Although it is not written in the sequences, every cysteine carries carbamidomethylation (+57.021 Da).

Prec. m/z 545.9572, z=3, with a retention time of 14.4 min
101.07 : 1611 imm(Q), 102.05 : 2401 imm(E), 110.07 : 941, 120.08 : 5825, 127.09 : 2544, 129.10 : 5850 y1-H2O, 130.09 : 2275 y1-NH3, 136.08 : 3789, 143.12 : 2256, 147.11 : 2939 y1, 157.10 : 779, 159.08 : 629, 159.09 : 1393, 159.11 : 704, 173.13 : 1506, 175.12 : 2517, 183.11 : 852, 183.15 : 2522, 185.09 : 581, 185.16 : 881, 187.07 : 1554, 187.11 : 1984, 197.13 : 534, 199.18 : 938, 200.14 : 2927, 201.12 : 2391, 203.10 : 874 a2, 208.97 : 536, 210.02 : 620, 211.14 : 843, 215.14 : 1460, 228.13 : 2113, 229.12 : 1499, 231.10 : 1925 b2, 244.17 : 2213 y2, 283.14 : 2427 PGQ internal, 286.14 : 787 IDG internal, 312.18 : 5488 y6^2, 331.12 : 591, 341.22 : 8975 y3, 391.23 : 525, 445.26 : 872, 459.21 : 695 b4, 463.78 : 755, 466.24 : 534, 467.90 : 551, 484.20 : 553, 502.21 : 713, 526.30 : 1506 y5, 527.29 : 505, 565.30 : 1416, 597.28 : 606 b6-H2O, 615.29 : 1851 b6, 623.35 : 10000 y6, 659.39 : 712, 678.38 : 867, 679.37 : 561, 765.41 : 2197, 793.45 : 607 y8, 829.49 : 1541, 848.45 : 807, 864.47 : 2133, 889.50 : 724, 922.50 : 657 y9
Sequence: TEIDGVVEGLPGQPPK
Conf.: 0.99
Modified residues: none
Formula: C72H118N18O25
Share of listed intensity explained: 47%
Backbone bonds with an ion: 10 of 15
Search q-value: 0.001
Protein match: Eukaryotic translation initiation factor 3 subunit D (eif3d, Q554U9)
Order not fixed by the main ion series: T1-E2, I3-D4, G5-V6, G9-L10, G12-Q13

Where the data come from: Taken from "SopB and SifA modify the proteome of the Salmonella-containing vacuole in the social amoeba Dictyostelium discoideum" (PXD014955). Species in the dataset: Dictyostelium discoideum and Salmonella enterica subsp. enterica serovar Typhimurium str. 14028S. Recorded for this sample: fraction: gel slice 5. Cleaved with trypsin. The instrument was Q Exactive, and the fragmentation method was HCD.